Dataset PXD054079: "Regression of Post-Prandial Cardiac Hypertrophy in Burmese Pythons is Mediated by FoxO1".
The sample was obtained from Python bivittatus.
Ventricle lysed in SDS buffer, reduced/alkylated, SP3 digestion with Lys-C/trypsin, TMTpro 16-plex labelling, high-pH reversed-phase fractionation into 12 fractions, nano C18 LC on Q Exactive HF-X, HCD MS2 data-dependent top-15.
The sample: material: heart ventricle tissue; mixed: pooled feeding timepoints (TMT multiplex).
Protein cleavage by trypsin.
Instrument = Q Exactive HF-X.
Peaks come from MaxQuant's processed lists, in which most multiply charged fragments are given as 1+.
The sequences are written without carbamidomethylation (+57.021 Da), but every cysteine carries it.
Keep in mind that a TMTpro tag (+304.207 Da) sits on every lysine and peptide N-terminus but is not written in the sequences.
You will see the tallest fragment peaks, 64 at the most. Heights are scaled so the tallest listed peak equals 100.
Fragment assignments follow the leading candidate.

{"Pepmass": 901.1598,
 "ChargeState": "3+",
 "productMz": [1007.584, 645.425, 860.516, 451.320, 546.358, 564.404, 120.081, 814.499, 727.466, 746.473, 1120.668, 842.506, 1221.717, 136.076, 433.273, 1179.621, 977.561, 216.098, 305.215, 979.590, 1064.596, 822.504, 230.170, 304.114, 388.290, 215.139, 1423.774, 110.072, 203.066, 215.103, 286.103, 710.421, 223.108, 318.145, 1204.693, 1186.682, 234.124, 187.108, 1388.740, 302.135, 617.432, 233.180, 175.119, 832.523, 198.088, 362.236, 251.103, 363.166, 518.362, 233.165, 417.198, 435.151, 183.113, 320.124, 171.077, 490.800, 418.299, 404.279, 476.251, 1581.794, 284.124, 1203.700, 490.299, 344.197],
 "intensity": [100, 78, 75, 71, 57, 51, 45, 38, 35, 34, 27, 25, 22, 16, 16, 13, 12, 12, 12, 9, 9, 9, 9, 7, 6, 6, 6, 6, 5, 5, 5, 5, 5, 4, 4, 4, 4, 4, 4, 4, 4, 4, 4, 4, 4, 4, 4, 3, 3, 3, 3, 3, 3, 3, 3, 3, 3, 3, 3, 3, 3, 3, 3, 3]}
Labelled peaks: y1 (451.320); y2 (564.404); y3 (727.466); y4 (814.499); y5 (977.561); y6 (1064.596); y7 (1179.621); y11 (1581.794); b1 (362.236); b2 (433.273); b3 (546.358); b4 (645.425); b5 (746.473); b6 (860.516); b7 (1007.584); b8 (1120.668); b9 (1221.717); b11 (1423.774); b6-H2O (842.506); b9-H2O (1203.700); b9-NH3 (1204.693); a3 (518.362); a4 (617.432); a6 (832.523); a7 (979.590); internal DV-CO (187.108); internal TN-H2O (198.088); internal SD (203.066); internal DV (215.103); internal LT (215.139); internal TN (216.098); internal SY-CO (223.108); internal SY (251.103); internal SDV-H2O (284.124); internal TSD-H2O (286.103); internal SDV (302.135); internal TSD (304.114); internal TNF (363.166); internal LTSD (417.198); internal TNFL (476.251); immonium F (120.081); immonium Y (136.076); tag ion (305.215)
Rank 1: GALVTNFLTSDVDSYSYLK
ID confidence: 99%
Mods: only the fixed ones | Molecular formula: C111[13C]14H195N23[15N]4O38 | Calculated mass: 2700.4507 Da | Mass error: +2.5 ppm | Explained intensity: 91% | Bond coverage: 17 of 18 | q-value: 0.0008 | Source protein: Transport and Golgi organization protein 2 homolog (TANGO2, A0A9F2NC98) | Organism: Python bivittatus | Observed mass: 2700.458 Da